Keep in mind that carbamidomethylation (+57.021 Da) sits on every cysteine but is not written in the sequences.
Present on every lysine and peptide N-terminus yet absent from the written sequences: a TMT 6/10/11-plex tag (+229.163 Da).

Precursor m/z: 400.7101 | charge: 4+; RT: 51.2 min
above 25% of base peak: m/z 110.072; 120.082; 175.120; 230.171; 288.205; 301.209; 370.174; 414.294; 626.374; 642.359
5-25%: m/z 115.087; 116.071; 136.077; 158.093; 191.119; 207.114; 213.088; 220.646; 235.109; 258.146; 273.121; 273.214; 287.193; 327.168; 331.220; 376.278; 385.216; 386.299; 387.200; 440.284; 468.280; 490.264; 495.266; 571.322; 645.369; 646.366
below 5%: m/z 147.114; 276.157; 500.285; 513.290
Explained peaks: 175.12 (y1), 288.21 (y2), 490.26 (y4), 331.22 (b1), 468.28 (b2), 158.09 (y1-NH3), 440.28 (a2), 110.07 (imm. H), 120.08 (imm. F), 230.17 (cleaved tag)
Sequence: THFATADHSDLR
Confidence: 0.70
Precursor neutral mass: 1598.811 Da

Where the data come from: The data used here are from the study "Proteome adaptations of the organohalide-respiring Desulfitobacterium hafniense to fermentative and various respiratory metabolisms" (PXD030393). Sample organism: Desulfitobacterium hafniense DCB-2. Conditions of this sample: strain: DCB-2; material: cells; extract: OFF-Gel peptide fraction; fraction: 07. Proteins were digested with trypsin. For these measurements the instrument was Orbitrap Fusion Lumos and fragmentation was done by HCD.